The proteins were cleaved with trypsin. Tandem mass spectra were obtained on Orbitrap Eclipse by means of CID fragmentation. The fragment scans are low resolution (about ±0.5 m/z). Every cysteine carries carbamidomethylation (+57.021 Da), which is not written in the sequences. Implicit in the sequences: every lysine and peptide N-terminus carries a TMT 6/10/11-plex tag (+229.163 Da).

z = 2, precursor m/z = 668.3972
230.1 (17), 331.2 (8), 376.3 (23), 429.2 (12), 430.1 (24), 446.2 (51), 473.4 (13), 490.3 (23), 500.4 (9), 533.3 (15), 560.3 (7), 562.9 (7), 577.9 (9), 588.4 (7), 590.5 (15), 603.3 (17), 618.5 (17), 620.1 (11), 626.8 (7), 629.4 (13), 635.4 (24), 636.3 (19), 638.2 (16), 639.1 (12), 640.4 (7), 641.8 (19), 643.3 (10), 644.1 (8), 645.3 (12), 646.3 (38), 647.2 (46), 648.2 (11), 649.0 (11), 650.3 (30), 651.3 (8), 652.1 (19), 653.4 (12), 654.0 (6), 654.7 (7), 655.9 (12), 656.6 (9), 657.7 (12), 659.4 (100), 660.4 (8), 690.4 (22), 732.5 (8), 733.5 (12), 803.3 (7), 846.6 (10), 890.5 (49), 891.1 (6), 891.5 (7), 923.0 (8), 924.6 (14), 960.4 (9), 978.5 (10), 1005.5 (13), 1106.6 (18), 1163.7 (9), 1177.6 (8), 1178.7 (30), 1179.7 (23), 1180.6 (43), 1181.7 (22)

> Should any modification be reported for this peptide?
Modifications to report: none.

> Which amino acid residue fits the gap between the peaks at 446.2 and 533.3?
The gap equals 87.1 and corresponds to serine (S), which has a residue mass of 87.0.

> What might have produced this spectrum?
* TDSLSINK, very strong, 99%

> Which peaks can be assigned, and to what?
[(659.4, "p-H2O(2+)"), (446.2, "b2"), (890.5, "y6"), (646.3, "b4"), (490.3, "y2"), (376.3, "y1"), (690.4, "y4"), (603.3, "y3"), (533.3, "b3"), (1005.5, "y7"), (733.5, "b5"), (846.6, "b6"), (960.4, "b7"), (331.2, "b1"), (803.3, "y5")]

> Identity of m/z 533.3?
At m/z 533.3: b3, corresponding to the first 3 residues (TDS), charge 1+.

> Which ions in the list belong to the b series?
b1, b2, b3, b4, b5, b6 and b7.